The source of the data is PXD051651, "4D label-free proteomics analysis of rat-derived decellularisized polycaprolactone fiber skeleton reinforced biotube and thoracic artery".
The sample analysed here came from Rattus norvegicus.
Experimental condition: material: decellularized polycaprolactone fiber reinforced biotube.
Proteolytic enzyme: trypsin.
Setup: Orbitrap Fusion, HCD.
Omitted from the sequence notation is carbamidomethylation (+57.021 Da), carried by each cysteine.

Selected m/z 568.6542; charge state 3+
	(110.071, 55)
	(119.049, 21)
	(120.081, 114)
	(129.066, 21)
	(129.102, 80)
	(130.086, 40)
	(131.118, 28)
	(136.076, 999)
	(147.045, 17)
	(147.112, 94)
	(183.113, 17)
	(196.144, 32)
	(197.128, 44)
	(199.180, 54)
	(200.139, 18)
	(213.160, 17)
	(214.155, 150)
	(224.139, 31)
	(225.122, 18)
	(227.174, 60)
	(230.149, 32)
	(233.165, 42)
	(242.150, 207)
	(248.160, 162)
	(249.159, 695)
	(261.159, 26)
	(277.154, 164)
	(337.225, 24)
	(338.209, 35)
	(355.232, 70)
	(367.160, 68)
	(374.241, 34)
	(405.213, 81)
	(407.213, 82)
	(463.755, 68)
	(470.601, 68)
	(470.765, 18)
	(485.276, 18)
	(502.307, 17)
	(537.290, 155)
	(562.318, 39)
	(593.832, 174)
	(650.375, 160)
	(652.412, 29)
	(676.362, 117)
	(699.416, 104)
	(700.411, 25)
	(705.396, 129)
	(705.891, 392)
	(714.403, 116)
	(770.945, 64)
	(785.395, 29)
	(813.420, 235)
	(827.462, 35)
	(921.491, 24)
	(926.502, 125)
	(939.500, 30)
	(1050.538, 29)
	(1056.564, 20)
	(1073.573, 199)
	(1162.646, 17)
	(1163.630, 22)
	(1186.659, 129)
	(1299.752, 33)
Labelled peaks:
mz,ion
147.112,y1 +K
248.160,y2 +T
562.318,y5 +NSI
676.362,y6 +N
813.420,y7 +H
407.213,y7^2
926.502,y8 +L
463.755,y8^2
1073.573,y9 +F
537.290,y9^2
1186.659,y10 +I
593.832,y10^2
650.375,y11^2 +I
714.403,y12^2 +Q
770.945,y13^2 +L
277.154,b2 +YL
405.213,b3 +Q
129.102,y1-H2O
130.086,y1-NH3
230.149,y2-H2O
705.396,y12-H2O^2
705.891,y12-NH3^2
249.159,a2
199.180,internal II-CO
214.155,internal LQ-CO
227.174,internal II
233.165,internal IF-CO
242.150,internal LQ
261.159,internal IF
355.232,internal LQI
374.241,internal IIF
110.071,H immonium
120.081,F immonium
136.076,Y immonium
Leading candidate: YLQIIFLHNNSITK
P(correct): 99%
PTMs: none
Error: +0.1 ppm
Matched intensity: 85%
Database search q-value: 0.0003
Organism: Rattus norvegicus